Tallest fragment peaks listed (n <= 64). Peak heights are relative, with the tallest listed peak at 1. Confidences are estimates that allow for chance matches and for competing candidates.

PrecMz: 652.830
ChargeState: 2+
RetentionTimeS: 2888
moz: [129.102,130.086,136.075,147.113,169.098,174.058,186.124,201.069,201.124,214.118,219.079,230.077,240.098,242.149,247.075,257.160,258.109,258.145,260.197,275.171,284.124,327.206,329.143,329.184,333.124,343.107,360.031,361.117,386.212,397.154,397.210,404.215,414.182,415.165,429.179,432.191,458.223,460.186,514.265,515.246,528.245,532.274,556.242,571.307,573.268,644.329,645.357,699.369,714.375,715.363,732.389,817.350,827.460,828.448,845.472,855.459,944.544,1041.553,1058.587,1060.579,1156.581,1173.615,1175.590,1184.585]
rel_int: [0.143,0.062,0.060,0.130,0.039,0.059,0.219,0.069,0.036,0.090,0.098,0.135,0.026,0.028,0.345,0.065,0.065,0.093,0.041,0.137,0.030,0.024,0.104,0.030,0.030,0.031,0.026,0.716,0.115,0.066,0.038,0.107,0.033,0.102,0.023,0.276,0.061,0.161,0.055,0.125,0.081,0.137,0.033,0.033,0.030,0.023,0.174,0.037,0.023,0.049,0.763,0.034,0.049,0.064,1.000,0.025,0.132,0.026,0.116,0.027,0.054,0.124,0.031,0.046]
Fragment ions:
129.102	y1-H2O
130.086	y1-NH3
147.113	y1
186.124	int. NV-CO
201.124	int. LS
214.118	int. NV
219.079	a2
230.077	int. DN
240.098	int. QE-H2O
242.149	int. LQ
247.075	b2
257.160	y2-H2O
258.109	int. QE
258.145	y2-NH3
275.171	y2
329.143	int. DNV
329.184	int. SLQ
333.124	a3
343.107	b3-H2O
361.117	b3
404.215	y3
432.191	a4
458.223	int. SLQE
460.186	b4
514.265	y4-H2O
515.246	y4-NH3
532.274	y4
556.242	b5-NH3
573.268	b5
645.357	y5
714.375	y6-H2O
715.363	y6-NH3
732.389	y6
827.460	y7-H2O
828.448	y7-NH3
845.472	y7
944.544	y8
1041.553	y9-NH3
1058.587	y9
1156.581	y10-NH3
1173.615	y10
Top hit: MDNVLSLQEQK (99%)
Modified residues: none
Calculated mass: 1303.6442 Da
Explained intensity: 85%
Backbone bonds with an ion: 10 of 10
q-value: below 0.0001
Protein's organism: Dicentrarchus labrax
Precursor neutral mass: 1303.645 Da

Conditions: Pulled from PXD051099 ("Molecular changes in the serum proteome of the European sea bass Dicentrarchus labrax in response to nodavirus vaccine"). Taxon: Dicentrarchus labrax. The sample: material: blood serum. Digestion: trypsin. Instrument used: Orbitrap Exploris 480.